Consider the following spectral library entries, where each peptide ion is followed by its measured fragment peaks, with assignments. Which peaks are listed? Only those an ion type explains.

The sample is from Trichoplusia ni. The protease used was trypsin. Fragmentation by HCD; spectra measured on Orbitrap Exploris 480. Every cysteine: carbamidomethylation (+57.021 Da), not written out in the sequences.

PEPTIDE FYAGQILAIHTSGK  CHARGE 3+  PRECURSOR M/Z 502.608
120.0808 : 100 <immonium F>; 129.0662 : 9 <int AG>; 129.1024 : 12 <y_1-H2O>; 130.0865 : 7 <y_1-NH3>; 136.0757 : 88 <immonium Y>
147.1130 : 9 <y_1>; 186.0872 : 25 <int GQ>; 257.1241 : 31 <int AGQ>; 283.1439 : 52 <a_2>; 299.1713 : 7 <int GQI>
311.1391 : 16 <b_2>; 392.2129 : 13 <y_4>; 529.2682 : 14 <y_5>; 642.3583 : 10 <y_6>; 713.3943 : 28 <y_7>
808.4730 : 5 <y_8-H2O>; 826.4774 : 37 <y_8>; 939.5626 : 17 <y_9>
Certainty: 0.99

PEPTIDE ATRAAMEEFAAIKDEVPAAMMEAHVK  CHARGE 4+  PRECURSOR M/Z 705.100
120.0806 : 47 <immonium F>; 129.1021 : 34 <y_1-H2O>; 141.1021 : 30 <int PA-CO>; 147.1126 : 13 <y_1>; 169.0969 : 39 <int PA>
240.1338 : 29 <int PAA>; 246.1807 : 11 <y_2>; 383.2392 : 22 <y_3>; 423.2027 : 15 <y_7^2>; 454.2767 : 29 <y_4>
472.2391 : 41 <int KDEV>; 504.2338 : 13 <b_9^2>; 539.7512 : 15 <b_10^2>; 540.2552 : 16 <b_10^2 isotope>; 542.7668 : 42 <y_10^2>
583.3193 : 52 <y_5>; 602.3067 : 13 <b_6>; 714.3604 : 100 <y_6>; 731.3502 : 22 <b_7>; 753.3718 : 30 <b_14^2>
817.8953 : 87 <b_15^2>; 845.4000 : 71 <y_7>; 860.3918 : 55 <b_8>; 867.4285 : 65 <b_16^2>; 916.4370 : 67 <y_8>
951.4745 : 16 <b_18^2>; 986.9925 : 17 <b_19^2>; 987.4800 : 57 <y_9>; 1007.4595 : 21 <b_9>; 1078.4977 : 29 <b_10>
1084.5270 : 43 <y_10>; 1149.5337 : 62 <b_11>; 1234.6233 : 19 <a_12>; 1262.6184 : 87 <b_12>
Certainty: 0.99

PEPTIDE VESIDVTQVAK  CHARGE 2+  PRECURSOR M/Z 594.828
129.1022 : 12 <y_1-H2O>; 130.0862 : 8 <y_1-NH3>; 147.1129 : 15 <y_1>; 201.1230 : 100 <a_2>; 218.1497 : 8 <y_2>
229.1179 : 61 <b_2>; 230.1127 : 6 <int TQ>; 298.1391 : 17 <b_3-H2O>; 316.1501 : 38 <b_3>; 317.2186 : 11 <y_3>
329.1826 : 11 <int VTQ>; 411.2205 : 5 <b_4-H2O>; 415.2162 : 6 <int SIDV>; 428.2522 : 7 <y_4-NH3>; 444.2092 : 7 <int DVTQ>
445.2770 : 7 <y_4>; 526.2528 : 5 <b_5-H2O>; 546.3241 : 27 <y_5>; 645.3912 : 16 <y_6>; 743.3926 : 6 <y_7-NH3>
760.4193 : 60 <y_7>; 873.5025 : 16 <y_8>; 960.5345 : 66 <y_9>; 1089.5825 : 15 <y_10>
Certainty: 0.99

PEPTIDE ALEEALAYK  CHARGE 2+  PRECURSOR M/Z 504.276
129.1023 : 49 <y_1-H2O>; 130.0862 : 21 <y_1-NH3>; 136.0757 : 10 <immonium Y>; 147.1128 : 28 <y_1>; 157.1335 : 100 <a_2>
185.1282 : 29 <b_2>; 310.1757 : 23 <y_2>; 312.1195 : 7 <int EEA-H2O>; 330.1302 : 13 <int EEA>; 381.2134 : 24 <y_3>
494.2957 : 9 <y_4>; 565.3337 : 12 <y_5>; 694.3771 : 20 <y_6>; 805.4104 : 7 <y_7-H2O>; 823.4207 : 40 <y_7>
Certainty: 0.99